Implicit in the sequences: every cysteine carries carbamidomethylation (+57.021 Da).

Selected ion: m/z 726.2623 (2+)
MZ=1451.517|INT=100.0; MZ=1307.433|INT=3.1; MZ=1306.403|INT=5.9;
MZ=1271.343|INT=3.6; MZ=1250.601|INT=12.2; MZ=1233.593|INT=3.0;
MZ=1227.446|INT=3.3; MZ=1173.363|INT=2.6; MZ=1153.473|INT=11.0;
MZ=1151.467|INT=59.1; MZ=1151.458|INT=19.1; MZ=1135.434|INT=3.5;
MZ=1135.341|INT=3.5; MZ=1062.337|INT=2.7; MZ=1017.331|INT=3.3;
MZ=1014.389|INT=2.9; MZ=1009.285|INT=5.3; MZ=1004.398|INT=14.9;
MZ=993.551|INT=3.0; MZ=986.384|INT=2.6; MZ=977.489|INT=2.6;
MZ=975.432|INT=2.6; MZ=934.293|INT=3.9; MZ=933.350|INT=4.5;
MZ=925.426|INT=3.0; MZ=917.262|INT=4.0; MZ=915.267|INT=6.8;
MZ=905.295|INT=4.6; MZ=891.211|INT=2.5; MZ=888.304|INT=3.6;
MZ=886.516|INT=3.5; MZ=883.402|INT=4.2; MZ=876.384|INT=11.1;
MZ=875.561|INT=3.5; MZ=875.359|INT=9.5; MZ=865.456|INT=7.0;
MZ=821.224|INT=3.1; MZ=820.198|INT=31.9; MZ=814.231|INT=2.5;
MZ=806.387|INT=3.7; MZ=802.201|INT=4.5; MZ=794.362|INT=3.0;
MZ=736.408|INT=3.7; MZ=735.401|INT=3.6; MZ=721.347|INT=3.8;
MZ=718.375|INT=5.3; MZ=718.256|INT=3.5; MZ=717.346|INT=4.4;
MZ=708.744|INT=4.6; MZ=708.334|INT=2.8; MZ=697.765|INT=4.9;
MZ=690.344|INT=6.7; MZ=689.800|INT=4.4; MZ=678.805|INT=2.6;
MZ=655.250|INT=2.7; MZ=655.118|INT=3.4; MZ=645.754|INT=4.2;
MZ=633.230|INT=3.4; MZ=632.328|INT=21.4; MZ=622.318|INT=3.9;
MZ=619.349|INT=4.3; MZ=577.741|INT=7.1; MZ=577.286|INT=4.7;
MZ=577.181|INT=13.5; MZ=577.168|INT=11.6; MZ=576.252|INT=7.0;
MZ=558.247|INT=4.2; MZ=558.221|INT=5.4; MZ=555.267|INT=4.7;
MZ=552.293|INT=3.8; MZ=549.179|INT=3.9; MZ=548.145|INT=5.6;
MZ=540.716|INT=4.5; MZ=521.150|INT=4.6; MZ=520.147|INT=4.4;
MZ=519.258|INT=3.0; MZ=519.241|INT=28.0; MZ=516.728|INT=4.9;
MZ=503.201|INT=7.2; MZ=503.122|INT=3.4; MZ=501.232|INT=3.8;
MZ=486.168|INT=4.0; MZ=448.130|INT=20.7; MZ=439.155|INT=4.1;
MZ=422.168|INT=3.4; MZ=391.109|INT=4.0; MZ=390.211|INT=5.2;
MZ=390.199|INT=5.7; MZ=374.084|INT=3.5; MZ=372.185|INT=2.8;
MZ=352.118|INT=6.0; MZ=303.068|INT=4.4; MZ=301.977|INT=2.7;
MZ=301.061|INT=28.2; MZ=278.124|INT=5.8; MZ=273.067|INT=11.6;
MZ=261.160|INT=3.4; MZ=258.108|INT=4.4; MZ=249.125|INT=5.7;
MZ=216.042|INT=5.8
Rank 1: GY(+79.97)FEY(+79.97)IEENK (very strong)
PTMs: phosphorylation on Y2 and phosphorylation on Y5
Bonds covered: 7 of 9
Measured neutral mass: 1450.510 Da
Assigned peaks: 216.042: immonium Y(ph); 261.160: y2; 273.067: a2; 301.061: b2; 372.185: y3-H2O; 390.199: y3; 448.130: b3; 486.168: int. EY(+79.97)I; 501.232: y4-H2O; 519.241: y4; 520.147: int. Y(+79.97)FE; 549.179: a4; 577.168: b4; 632.328: y5; 633.230: int. FEY(+79.97)I; 802.201: b5-H2O; 820.198: b5; 875.359: y6; 915.267: b6-H2O; 986.384: y7-H2O; 1004.398: y7; 1062.337: b7; 1151.467: y8; 1173.363: b8-H2O; 1451.517: precursor

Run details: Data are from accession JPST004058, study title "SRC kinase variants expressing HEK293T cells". The sample comes from Homo sapiens. Sample details: strain: HEK293T; material: cell lysate; extract: TiO2 phosphopeptide enrichment. The protease here was trypsin.